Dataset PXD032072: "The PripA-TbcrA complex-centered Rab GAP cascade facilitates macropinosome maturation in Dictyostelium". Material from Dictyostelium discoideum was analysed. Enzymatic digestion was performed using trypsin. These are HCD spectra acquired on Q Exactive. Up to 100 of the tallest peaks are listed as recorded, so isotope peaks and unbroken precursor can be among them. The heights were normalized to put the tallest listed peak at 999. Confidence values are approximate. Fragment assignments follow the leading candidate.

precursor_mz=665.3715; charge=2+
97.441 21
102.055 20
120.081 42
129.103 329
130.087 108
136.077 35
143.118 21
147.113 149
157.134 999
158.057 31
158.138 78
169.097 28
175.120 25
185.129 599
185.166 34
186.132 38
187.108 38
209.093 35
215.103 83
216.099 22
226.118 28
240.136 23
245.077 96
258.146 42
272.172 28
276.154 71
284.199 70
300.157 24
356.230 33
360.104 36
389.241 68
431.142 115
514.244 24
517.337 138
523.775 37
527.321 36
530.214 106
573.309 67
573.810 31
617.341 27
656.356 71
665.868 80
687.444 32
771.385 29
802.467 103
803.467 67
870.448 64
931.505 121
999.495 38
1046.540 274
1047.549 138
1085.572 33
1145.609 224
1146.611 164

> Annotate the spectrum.
147.113	y1
276.154	y2
389.241	y3
517.337	y4
687.444	y6
802.467	y7
931.505	y8
1046.540	y9
523.775	y9(2+)
1145.609	y10
573.309	y10(2+)
185.129	b2
284.199	b3
129.103	y1-18
130.087	y1-17
258.146	y2-18
157.134	a2
187.108	VD-28 internal
215.103	VD internal
245.077	DE internal
360.104	DED internal
431.142	DEDA internal
102.055	immonium E
158.138	a2 M+1
186.132	b2 M+1
573.810	y10(2+) M+1
803.467	y7 M+1
1047.549	y9 M+1
1146.611	y10 M+1

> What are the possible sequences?
AIVDEDAVKLEK (confidence 99%)

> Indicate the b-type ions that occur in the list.
b2 and b3.

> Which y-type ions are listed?
y1, y2, y3, y4, y6, y7, y8, y9 and y10.